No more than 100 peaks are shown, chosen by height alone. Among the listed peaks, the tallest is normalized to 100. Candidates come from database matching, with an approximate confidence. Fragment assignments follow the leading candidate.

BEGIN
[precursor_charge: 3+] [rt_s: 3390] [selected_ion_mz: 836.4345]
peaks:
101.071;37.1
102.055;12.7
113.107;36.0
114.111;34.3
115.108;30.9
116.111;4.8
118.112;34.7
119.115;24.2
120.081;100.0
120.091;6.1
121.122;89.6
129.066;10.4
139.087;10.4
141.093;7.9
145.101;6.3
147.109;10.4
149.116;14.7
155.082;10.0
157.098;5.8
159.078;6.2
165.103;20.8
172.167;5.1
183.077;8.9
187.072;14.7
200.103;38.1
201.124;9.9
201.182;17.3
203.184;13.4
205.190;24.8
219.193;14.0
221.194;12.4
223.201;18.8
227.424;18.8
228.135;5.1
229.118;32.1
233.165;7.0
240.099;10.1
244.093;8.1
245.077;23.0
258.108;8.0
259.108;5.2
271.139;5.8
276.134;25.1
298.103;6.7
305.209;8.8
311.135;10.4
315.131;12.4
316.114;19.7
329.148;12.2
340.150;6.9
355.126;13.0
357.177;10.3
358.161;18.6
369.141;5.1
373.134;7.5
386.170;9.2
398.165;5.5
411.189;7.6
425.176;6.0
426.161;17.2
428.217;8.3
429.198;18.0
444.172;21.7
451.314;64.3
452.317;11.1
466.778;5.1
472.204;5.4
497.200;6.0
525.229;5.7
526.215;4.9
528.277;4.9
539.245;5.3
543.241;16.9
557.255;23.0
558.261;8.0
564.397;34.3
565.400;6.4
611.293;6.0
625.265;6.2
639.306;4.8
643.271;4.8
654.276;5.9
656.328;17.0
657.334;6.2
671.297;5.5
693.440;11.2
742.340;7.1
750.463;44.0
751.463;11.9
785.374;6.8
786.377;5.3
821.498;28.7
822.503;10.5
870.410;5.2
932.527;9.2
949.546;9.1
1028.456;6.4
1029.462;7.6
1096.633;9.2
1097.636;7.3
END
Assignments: 121.122 = reporter ion, 451.314 = y1, 750.463 = y4, 101.071 = imm(Q), 113.107 = reporter ion, 118.112 = reporter ion, 564.397 = y2, 114.111 = reporter ion, 229.118 = b2, 115.108 = reporter ion, 821.498 = y5, 119.115 = reporter ion, 557.255 = b5, 444.172 = internal-DEAQ, 316.114 = internal-DEA, 358.161 = b3, 429.198 = b4, 656.328 = b6, 355.126 = internal-EQD-H2O, 102.055 = imm(E), 315.131 = internal-QDA, 329.148 = internal-EAQ, 751.463 = y4 M+1, 693.440 = y3, 452.317 = y1 M+1, 822.503 = y5 M+1, 311.135 = internal-EAQ-H2O, 357.177 = internal-QVE, 240.099 = internal-AGE-H2O, 201.124 = a2, 932.527 = y6-NH3, 1096.633 = y7, 949.546 = y6, 258.108 = internal-AGE, 558.261 = b5 M+1, 1029.462 = b9 M+1, 411.189 = b4-H2O, 373.134 = internal-EQD, 1097.636 = y7 M+1, 340.150 = b3-H2O, 785.374 = b7, 298.103 = internal-DEA-H2O, 565.400 = y2 M+1, 1028.456 = b9, 657.334 = b6 M+1, 271.139 = internal-AQA, 472.204 = internal-VEQD, 539.245 = b5-H2O, 786.377 = b7 M+1, 466.778 = y6-NH3++, 116.111 = reporter ion, 639.306 = b6-NH3
Assignment: IDEAQVEQDAQALFQAGELK(+304.21) (very strong, 99%)
Formula: C102[13C]7H175N28[15N]O38
Calculated mass: 2506.2858 Da
Precursor error: -1.6 ppm
Backbone bonds with an ion: 14 of 19
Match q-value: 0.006
Precursor neutral mass: 2506.282 Da
Residues the ladder does not order: I1-D2, Q8-D9, A10-L13

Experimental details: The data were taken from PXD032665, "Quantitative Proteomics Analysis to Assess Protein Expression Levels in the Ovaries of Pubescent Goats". The sample originates from Capra hircus. Sample conditions: strain: Anhui white goat; material: ovary; itraq mix: prepubertal and pubertal ovaries. The digesting enzyme was trypsin. Data were collected on Q Exactive HF.